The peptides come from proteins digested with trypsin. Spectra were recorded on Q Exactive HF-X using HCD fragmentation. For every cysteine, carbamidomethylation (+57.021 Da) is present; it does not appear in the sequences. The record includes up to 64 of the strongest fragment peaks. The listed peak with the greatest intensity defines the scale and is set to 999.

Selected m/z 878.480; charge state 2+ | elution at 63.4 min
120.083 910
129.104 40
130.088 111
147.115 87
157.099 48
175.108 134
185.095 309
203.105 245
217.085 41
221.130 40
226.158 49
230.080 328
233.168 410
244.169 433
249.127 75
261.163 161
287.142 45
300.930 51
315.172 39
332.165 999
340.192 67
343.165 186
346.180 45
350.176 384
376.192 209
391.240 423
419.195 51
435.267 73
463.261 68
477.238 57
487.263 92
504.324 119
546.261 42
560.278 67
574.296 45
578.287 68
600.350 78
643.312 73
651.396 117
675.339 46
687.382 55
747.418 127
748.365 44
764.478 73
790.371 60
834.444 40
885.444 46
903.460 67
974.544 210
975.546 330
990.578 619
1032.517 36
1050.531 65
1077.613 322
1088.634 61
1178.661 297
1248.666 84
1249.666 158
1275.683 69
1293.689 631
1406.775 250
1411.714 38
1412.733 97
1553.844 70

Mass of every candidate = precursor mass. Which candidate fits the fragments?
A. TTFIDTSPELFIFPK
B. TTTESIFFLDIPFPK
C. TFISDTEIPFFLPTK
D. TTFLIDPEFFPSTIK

A. b and y ions matched in the spectrum: 16 for A, 5 for B, 3 for C and 7 for D.

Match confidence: high, 99%
Explained peaks: 120.083 (imm F), 129.104 (y1-H2O), 130.088 (y1-NH3), 147.115 (y1), 175.108 (a2), 185.095 (b2-H2O), 203.105 (b2), 217.085 (DT internal), 221.130 (TF-CO internal), 226.158 (y2-H2O), 233.168 (FI-CO internal), 244.169 (y2), 249.127 (TF internal), 261.163 (FI internal), 332.165 (b3-H2O), 340.192 (PEL internal), 350.176 (b3), 376.192 (FID internal), 391.240 (y3), 435.267 (a4), 463.261 (b4), 477.238 (TFID internal), 487.263 (PELF internal), 504.324 (y4), 560.278 (b5-H2O), 578.287 (b5), 600.350 (PELFI internal), 651.396 (y5), 747.418 (PELFIF internal), 748.365 (b7-H2O), 764.478 (y6), 990.578 (y8), 1077.613 (y9), 1178.661 (y10), 1275.683 (y11-H2O), 1293.689 (y11), 1406.775 (y12), 1553.844 (y13)